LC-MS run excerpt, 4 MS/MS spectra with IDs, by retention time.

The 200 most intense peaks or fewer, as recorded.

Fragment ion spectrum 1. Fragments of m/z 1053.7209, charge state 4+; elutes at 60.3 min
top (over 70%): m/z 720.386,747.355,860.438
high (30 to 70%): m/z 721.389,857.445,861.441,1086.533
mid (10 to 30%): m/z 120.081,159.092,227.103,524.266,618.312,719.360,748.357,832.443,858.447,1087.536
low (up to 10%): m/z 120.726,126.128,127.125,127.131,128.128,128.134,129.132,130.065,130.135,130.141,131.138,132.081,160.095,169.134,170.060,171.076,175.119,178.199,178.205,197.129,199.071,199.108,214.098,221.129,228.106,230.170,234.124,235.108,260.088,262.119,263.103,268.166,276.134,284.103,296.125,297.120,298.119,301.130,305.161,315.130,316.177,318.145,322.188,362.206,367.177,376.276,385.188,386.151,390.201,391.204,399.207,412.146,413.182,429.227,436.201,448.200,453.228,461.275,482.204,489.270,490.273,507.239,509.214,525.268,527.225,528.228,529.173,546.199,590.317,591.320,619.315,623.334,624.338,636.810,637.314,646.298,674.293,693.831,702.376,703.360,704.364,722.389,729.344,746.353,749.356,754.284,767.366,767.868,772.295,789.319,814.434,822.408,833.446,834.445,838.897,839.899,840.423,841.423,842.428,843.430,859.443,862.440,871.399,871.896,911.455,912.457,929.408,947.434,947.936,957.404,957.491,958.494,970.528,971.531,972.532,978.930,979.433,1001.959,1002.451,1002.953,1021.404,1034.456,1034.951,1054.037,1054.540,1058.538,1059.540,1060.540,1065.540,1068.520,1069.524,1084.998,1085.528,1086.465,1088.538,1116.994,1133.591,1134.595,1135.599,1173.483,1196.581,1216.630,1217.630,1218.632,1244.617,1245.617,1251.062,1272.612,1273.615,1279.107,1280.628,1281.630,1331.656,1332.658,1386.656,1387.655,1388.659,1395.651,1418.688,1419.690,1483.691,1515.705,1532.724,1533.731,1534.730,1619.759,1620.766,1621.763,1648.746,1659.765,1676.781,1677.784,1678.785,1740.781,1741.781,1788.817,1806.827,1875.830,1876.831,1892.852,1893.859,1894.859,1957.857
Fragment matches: 120.081 = imm F, 126.128 = reporter ion, 127.125 = reporter ion, 127.131 = reporter ion, 128.128 = reporter ion, 128.134 = reporter ion, 129.132 = reporter ion, 130.135 = reporter ion, 130.141 = reporter ion, 131.138 = reporter ion, 159.092 = imm W, 160.095 = imm W M+1, 169.134 = PV-CO internal, 175.119 = y1, 197.129 = PV internal, 199.108 = PE-CO internal, 227.103 = PE internal, 228.106 = PE internal M+1, 230.170 = intact tag, 234.124 = NF-CO internal, 235.108 = FD-CO internal, 260.088 = DGS internal, 262.119 = NF internal, 263.103 = FD internal, 268.166 = PVA internal, 276.134 = FQ internal, 301.130 = WN internal, 305.161 = y2-NH3, 322.188 = y2, 362.206 = a1, 390.201 = b1, 391.204 = b1 M+1, 399.207 = PVAM internal, 413.182 = PEW internal, 429.227 = y7++, 436.201 = y3-NH3, 448.200 = WNF internal, 453.228 = y3, 461.275 = a2, 489.270 = b2, 490.273 = b2 M+1, 507.239 = y4-NH3, 524.266 = y4, 525.268 = y4 M+1, 527.225 = PEWN internal, 528.228 = PEWN internal M+1, 590.317 = a3, 591.320 = a3 M+1, 618.312 = b3, 619.315 = b3 M+1, 623.334 = y5, 624.338 = y5 M+1, 674.293 = PEWNF internal, 703.360 = y6-NH3, 704.364 = y6-NH3 M+1, 719.360 = a4, 720.386 = y6, 721.389 = y6 M+1, 722.389 = y6 M+2, 729.344 = b4-H2O, 747.355 = b4, 748.357 = b4 M+1, 749.356 = b4 M+2, 789.319 = PEWNFD internal, 832.443 = a5, 833.446 = a5 M+1, 834.445 = a5 M+2, 840.423 = y7-NH3, 841.423 = y7-NH3 M+1, 842.428 = b5-H2O, 843.430 = b5-H2O M+1, 857.445 = y7, 858.447 = y7 M+1, 860.438 = b5, 861.441 = b5 M+1, 862.440 = b5 M+2, 957.491 = b6, 958.494 = b6 M+1, 970.528 = y8, 971.531 = y8 M+1, 972.532 = y8 M+2, 978.930 = y17++, 979.433 = y17++ M+1, 1034.456 = y18-NH3++, 1034.951 = y18-NH3++ M+1, 1058.538 = a7, 1059.540 = a7 M+1, 1060.540 = a7 M+2, 1068.520 = b7-H2O, 1069.524 = b7-H2O M+1, 1086.533 = b7, 1087.536 = b7 M+1, 1088.538 = b7 M+2, 1133.591 = y9, 1134.595 = y9 M+1, 1135.599 = y9 M+2, 1216.630 = y10-CH4SO, 1217.630 = y10-CH4SO M+1, 1218.632 = y10-CH4SO M+2, 1244.617 = a8, 1245.617 = a8 M+1, 1272.612 = b8, 1273.615 = b8 M+1, 1280.628 = y10, 1281.630 = y10 M+1, 1331.656 = y11-CH4SO, 1332.658 = y11-CH4SO M+1, 1386.656 = b9, 1387.655 = b9 M+1, 1388.659 = b9 M+2, 1395.651 = y11, 1418.688 = y12-CH4SO, 1419.690 = y12-CH4SO M+1, 1515.705 = b10-H2O, 1532.724 = y13-CH4SO, 1533.731 = b10, 1534.730 = b10 M+1, 1619.759 = y14-CH4SO, 1620.766 = a11, 1621.763 = a11 M+1, 1648.746 = b11, 1676.781 = y15-CH4SO, 1677.784 = y15-CH4SO M+1, 1678.785 = y15-CH4SO M+2, 1740.781 = y15, 1741.781 = y15 M+1, 1892.852 = y17-CH4SO, 1893.859 = y17-CH4SO M+1, 1894.859 = y17-CH4SO M+2
Best candidate: [TMT6plex]-C[Carbamidomethyl]VEELPEWNFDGSSTFQSEGSNSDM[Oxidation]YLHPVAMFR (99%)

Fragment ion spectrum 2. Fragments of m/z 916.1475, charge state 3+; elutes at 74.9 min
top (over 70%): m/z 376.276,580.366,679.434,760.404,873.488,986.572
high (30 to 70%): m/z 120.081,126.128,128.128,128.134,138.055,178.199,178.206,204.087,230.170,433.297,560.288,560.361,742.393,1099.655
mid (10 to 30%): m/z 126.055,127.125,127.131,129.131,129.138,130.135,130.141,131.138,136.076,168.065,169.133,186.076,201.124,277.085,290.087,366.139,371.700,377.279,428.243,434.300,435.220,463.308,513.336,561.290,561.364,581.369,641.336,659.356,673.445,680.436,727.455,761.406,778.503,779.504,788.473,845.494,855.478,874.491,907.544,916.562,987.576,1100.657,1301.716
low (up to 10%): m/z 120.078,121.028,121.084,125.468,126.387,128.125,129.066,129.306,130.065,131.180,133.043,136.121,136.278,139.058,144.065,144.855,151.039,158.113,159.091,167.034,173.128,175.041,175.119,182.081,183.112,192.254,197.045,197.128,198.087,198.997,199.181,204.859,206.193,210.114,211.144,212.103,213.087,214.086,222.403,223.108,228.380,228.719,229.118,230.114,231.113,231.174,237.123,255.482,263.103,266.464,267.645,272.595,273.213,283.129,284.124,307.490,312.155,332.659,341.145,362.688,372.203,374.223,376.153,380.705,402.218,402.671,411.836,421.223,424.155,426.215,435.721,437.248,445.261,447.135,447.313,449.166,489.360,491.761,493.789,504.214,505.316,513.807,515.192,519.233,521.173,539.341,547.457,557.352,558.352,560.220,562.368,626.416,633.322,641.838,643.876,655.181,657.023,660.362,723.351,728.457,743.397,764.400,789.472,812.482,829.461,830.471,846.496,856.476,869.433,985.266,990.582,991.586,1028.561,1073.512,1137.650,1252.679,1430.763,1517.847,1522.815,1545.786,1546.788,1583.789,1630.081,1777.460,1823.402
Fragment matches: 120.081 = imm F, 121.084 = imm F M+1, 126.128 = reporter ion, 127.125 = reporter ion, 127.131 = reporter ion, 128.125 = reporter ion, 128.128 = reporter ion, 128.134 = reporter ion, 129.131 = reporter ion, 129.138 = reporter ion, 130.135 = reporter ion, 130.141 = reporter ion, 131.138 = reporter ion, 173.128 = VT-CO internal, 183.112 = VT-H2O internal, 201.124 = VT internal, 229.118 = EV internal, 230.170 = intact tag, 231.174 = intact tag M+1, 263.103 = DF internal, 277.085 = M[Oxidation]E internal, 374.223 = b2, 376.153 = M[Oxidation]EV internal, 376.276 = y1, 377.279 = y1 M+1, 424.155 = FM[Oxidation]E internal, 433.297 = y2, 434.300 = y2 M+1, 445.261 = b3, 447.135 = SDED internal, 560.288 = b4, 561.290 = b4 M+1, 580.366 = y3, 581.369 = y3 M+1, 659.356 = b5, 660.362 = b5 M+1, 679.434 = y4, 680.436 = y4 M+1, 742.393 = b6-H2O, 743.397 = b6-H2O M+1, 760.404 = b6, 761.406 = b6 M+1, 778.503 = y5, 779.504 = y5 M+1, 845.494 = a7, 846.496 = a7 M+1, 855.478 = b7-H2O, 856.476 = b7-H2O M+1, 873.488 = b7, 874.491 = b7 M+1, 907.544 = y6, 986.572 = b8, 987.576 = b8 M+1, 990.582 = y7-CH4SO, 991.586 = y7-CH4SO M+1, 1099.655 = b9, 1100.657 = b9 M+1, 1137.650 = y8-CH4SO, 1252.679 = y9-CH4SO, 1301.716 = b11, 1430.763 = b12, 1545.786 = b13, 1546.788 = b13 M+1, 1583.789 = y12-CH4SO
Best candidate: [TMT6plex]-GSADVTIIISDEDFM[Oxidation]EVVFGK[TMT6plex] (99%)

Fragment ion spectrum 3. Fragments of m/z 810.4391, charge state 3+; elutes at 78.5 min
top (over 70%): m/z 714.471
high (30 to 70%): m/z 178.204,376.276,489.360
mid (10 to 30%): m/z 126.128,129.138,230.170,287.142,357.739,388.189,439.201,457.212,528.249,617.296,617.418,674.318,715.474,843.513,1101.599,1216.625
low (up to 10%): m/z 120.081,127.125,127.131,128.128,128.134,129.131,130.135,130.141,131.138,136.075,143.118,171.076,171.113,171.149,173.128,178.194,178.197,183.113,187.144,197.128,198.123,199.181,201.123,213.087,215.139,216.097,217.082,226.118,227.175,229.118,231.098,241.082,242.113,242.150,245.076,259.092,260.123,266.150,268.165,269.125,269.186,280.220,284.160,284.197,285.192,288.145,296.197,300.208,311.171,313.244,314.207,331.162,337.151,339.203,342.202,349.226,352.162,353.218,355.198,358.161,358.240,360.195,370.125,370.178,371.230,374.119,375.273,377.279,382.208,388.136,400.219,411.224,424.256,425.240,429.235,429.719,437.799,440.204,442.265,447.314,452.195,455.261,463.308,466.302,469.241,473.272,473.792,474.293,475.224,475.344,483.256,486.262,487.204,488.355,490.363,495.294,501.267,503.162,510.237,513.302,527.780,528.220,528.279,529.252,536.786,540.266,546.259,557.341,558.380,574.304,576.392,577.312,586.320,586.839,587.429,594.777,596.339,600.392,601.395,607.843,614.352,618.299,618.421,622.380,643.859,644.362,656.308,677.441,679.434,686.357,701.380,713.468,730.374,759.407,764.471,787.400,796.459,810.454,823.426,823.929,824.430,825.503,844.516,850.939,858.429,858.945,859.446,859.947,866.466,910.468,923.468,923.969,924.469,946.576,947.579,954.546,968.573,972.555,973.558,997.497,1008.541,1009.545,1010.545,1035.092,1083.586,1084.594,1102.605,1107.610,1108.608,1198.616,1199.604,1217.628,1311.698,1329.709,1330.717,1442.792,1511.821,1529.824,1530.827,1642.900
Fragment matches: 126.128 = reporter ion, 127.125 = reporter ion, 127.131 = reporter ion, 128.128 = reporter ion, 128.134 = reporter ion, 129.131 = reporter ion, 129.138 = reporter ion, 130.135 = reporter ion, 130.141 = reporter ion, 131.138 = reporter ion, 143.118 = GI-CO internal, 171.113 = GI internal, 173.128 = IS-CO internal, 183.113 = IS-H2O internal, 187.144 = IT-CO internal, 197.128 = IT-H2O internal, 198.123 = PQ-CO internal, 199.181 = II-CO internal, 201.123 = IS internal, 215.139 = IT internal, 217.082 = DE-CO internal, 226.118 = PQ internal, 227.175 = II internal, 229.118 = LD internal, 230.170 = intact tag, 231.098 = EE-CO internal, 241.082 = EE-H2O internal, 242.113 = TSA-H2O internal, 242.150 = QL internal, 245.076 = DE internal, 259.092 = EE internal, 260.123 = TSA internal, 284.197 = GII internal, 287.142 = b2, 288.145 = b2 M+1, 296.197 = IIS-H2O internal, 314.207 = IIS internal, 331.162 = TSAA internal, 339.203 = PQL internal, 342.202 = LLD internal, 349.226 = y4-NH3++, 357.739 = y4++, 358.161 = LDE internal, 358.240 = y4++ M+1, 360.195 = a3, 370.125 = EEE-H2O internal, 370.178 = b3-H2O, 371.230 = GIIS internal, 374.119 = DEE internal, 376.276 = y1, 377.279 = y1 M+1, 388.136 = EEE internal, 388.189 = b3, 429.235 = SLLD internal, 457.212 = b4-H2O, 475.224 = b4, 487.204 = LDEE internal, 489.360 = y2, 490.363 = y2 M+1, 503.162 = DEEE internal, 528.249 = b5-H2O, 529.252 = b5-H2O M+1, 546.259 = b5, 600.392 = y3-NH3, 601.395 = y3-NH3 M+1, 617.296 = b6, 617.418 = y3, 618.299 = b6 M+1, 618.421 = y3 M+1, 656.308 = b7-H2O, 674.318 = b7, 714.471 = y4, 715.474 = y4 M+1, 759.407 = a8, 787.400 = b8, 825.503 = y5-H2O, 843.513 = y5, 844.516 = y5 M+1, 954.546 = y6-H2O, 972.555 = y6, 973.558 = y6 M+1, 1083.586 = y7-H2O, 1084.594 = y7-H2O M+1, 1101.599 = y7, 1102.605 = y7 M+1, 1198.616 = y8-H2O, 1199.604 = y8-NH3, 1216.625 = y8, 1217.628 = y8 M+1, 1311.698 = y9-H2O, 1329.709 = y9, 1330.717 = y9 M+1, 1442.792 = y10, 1511.821 = y11-H2O, 1529.824 = y11, 1530.827 = y11 M+1, 1642.900 = y12
Best candidate: [Acetyl]-MITSAAGIISLLDEEEPQLK[TMT6plex] (99%)

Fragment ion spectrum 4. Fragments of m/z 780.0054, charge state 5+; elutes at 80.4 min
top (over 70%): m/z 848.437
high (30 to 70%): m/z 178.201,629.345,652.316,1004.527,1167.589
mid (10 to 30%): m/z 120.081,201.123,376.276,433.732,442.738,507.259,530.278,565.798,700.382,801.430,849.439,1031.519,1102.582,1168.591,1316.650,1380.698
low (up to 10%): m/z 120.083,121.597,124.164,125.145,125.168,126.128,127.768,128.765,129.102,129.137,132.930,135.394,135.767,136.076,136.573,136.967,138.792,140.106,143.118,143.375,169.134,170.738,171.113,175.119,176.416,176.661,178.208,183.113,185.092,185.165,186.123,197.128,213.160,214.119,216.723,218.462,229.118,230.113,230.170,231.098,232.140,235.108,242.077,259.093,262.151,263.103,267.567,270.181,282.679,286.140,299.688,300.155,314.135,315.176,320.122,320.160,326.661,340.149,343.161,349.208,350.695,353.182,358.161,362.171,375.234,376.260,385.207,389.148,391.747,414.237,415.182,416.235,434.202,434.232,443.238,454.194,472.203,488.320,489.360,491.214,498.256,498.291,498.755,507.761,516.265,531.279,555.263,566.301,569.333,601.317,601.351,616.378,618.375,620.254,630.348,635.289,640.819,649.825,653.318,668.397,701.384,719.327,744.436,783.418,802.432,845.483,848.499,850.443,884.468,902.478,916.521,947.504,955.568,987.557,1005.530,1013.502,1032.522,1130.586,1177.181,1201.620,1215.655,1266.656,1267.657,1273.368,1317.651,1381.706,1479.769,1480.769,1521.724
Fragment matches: 120.081 = imm F, 126.128 = reporter ion, 129.137 = reporter ion, 136.076 = imm Y, 143.118 = VA-CO internal, 169.134 = VP-CO internal, 171.113 = VA internal, 175.119 = y1, 185.165 = IV-CO internal, 186.123 = NV-CO internal, 197.128 = VP internal, 201.123 = EV-CO internal, 213.160 = IV internal, 214.119 = NV internal, 229.118 = EV internal, 230.170 = intact tag, 231.098 = TE internal, 232.140 = y2, 235.108 = DF-CO internal, 259.093 = EE internal, 263.103 = DF internal, 270.181 = IVG internal, 286.140 = VAD internal, 300.155 = EVA internal, 320.160 = VYG internal, 326.661 = y6++, 340.149 = VEE-H2O internal, 343.161 = ENV internal, 358.161 = VEE internal, 362.171 = VDF internal, 385.207 = DIVG internal, 415.182 = EVAD internal, 416.235 = b2, 434.202 = NVYG internal, 472.203 = EEVN internal, 491.214 = DFVE internal, 530.278 = b3, 531.279 = b3 M+1, 555.263 = y5, 601.351 = a4, 629.345 = b4, 630.348 = b4 M+1, 635.289 = y6-NH3, 652.316 = y6, 653.318 = y6 M+1, 700.382 = b5, 701.384 = b5 M+1, 783.418 = b6-H2O, 801.430 = b6, 802.432 = b6 M+1, 848.437 = y8, 849.439 = y8 M+1, 850.443 = y8 M+2, 884.468 = b7-H2O, 902.478 = b7, 947.504 = y9, 1004.527 = y10, 1005.530 = y10 M+1, 1013.502 = b8-H2O, 1031.519 = b8, 1032.522 = b8 M+1, 1130.586 = b9, 1167.589 = y11, 1168.591 = y11 M+1, 1201.620 = b10, 1266.656 = y12, 1267.657 = y12 M+1, 1316.650 = b11, 1317.651 = b11 M+1, 1380.698 = y13, 1381.706 = y13 M+1, 1479.769 = y14, 1480.769 = y14 M+1
Best candidate: [TMT6plex]-GENVATTEVADIVGLVDFVEEVNVYGVPVPGHEGR (99%)

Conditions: Sample species: Mus musculus. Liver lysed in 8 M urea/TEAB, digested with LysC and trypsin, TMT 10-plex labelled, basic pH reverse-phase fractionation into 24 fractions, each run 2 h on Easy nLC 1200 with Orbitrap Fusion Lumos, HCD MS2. Experimental condition: run type: fraction series; material: liver; genotype: Hlcs floxed; time: 24 h fasted; tmt mix: eGFP-injected control and iCre-injected Hlcs liver knockout; fraction: 1. The digesting enzyme was trypsin. Acquired on Orbitrap Fusion Lumos with HCD.